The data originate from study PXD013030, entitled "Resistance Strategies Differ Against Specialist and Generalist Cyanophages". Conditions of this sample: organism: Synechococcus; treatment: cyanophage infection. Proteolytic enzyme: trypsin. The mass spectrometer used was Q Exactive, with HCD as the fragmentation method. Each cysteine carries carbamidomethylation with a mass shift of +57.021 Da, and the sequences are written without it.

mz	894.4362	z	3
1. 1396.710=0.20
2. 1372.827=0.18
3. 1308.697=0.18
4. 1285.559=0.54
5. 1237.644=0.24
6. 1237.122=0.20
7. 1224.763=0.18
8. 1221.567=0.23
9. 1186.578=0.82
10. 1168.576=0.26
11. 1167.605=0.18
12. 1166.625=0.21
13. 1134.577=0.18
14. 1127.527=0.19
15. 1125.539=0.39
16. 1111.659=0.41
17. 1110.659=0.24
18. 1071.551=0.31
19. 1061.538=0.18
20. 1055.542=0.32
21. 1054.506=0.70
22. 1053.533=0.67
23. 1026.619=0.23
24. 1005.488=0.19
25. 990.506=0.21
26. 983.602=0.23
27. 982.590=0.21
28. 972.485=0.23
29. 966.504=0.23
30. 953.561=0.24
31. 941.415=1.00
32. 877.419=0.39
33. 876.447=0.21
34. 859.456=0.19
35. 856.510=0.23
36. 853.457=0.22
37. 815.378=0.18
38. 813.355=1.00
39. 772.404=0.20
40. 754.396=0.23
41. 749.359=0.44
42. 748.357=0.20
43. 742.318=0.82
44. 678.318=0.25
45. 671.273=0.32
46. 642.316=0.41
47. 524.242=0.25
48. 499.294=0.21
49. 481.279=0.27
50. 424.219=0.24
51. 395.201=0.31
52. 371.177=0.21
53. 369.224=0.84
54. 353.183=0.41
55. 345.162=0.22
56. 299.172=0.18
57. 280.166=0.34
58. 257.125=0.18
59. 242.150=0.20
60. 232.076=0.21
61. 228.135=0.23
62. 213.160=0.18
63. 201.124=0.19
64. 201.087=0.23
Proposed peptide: GLGATVCIAEVDPICALQAAM(ox)EGYR (prob. 90%)
Modifications: oxidation on M21
Calculated mass: 2680.2659 Da
Share of listed intensity explained: 62%
Neutral mass: 2680.287 Da
Residues the ladder does not order: G1-G3, T5-V6, C7-I8, A9-E10, P13-I14, G23-R25
Fragment annotation:
- 201.087: AE internal
- 201.124: TV internal
- 228.135: b3+
- 232.076: CA internal
- 242.150: LQ internal
- 299.172: b4+
- 345.162: CIA internal
- 371.177: PIC internal
- 395.201: y3+
- 481.279: b6-H2O+
- 499.294: b6+
- 524.242: y4+
- 671.273: y5+
- 678.318: y6-CH4SO+
- 742.318: y6+
- 748.357: y13++
- 749.359: y7-CH4SO+
- 754.396: b8-H2O+
- 772.404: b8+
- 813.355: y7+
- 877.419: y8-CH4SO+
- 941.415: y8+
- 972.485: b10+
- 990.506: y9-CH4SO+
- 1053.533: b11-H2O+
- 1054.506: y9+
- 1061.538: y10-CH4SO+
- 1071.551: b11+
- 1125.539: y10+
- 1168.576: b12-H2O+
- 1186.578: b12+
- 1221.567: y11-CH4SO+
- 1285.559: y11+
- 1396.710: b14+